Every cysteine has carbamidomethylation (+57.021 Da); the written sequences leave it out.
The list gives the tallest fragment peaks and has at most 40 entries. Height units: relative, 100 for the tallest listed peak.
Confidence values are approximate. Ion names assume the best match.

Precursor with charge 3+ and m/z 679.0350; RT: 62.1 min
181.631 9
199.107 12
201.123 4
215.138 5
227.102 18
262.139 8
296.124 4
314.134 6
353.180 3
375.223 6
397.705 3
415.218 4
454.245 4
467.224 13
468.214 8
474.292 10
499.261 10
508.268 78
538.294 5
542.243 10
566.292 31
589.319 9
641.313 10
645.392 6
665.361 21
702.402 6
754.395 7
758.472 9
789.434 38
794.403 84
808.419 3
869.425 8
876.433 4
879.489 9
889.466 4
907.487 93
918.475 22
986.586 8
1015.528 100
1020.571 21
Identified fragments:
- 262.14: y2
- 375.22: y3
- 474.29: y4
- 589.32: y5
- 702.40: y6
- 789.43: y7
- 918.48: y8
- 1015.53: y9
- 508.27: y9(2+)
- 467.22: b4
- 566.29: b5
- 665.36: b6
- 794.40: b7
- 397.71: b7(2+)
- 907.49: b8
- 454.25: b8(2+)
- 1020.57: b9
- 499.26: y9-18(2+)
- 201.12: a2
- 538.29: a5
- 879.49: a8
- 199.11: internal PE-28
- 215.14: internal IT
- 227.10: internal PE
- 296.12: internal PES-18
- 314.13: internal PES
- 415.22: internal SIDV
- 542.24: internal PESID
- 641.31: internal PESIDV
Candidates, best first:
* DITHVVELLPESIDVLDK [confident, 99%]
Molecular formula: C91H151N21O31
Precursor error: -2.6 ppm
Share of listed intensity explained: 90%
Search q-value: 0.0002
Taxon: Saccharomyces cerevisiae
Cleavage: one end was not made by the enzyme

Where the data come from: This sample is of Saccharomyces cerevisiae origin. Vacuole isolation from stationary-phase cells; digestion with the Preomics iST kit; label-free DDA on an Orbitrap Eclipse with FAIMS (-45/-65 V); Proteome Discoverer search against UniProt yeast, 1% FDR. Peptides were produced with trypsin as the protease. Fragmentation by HCD; spectra measured on Orbitrap Eclipse.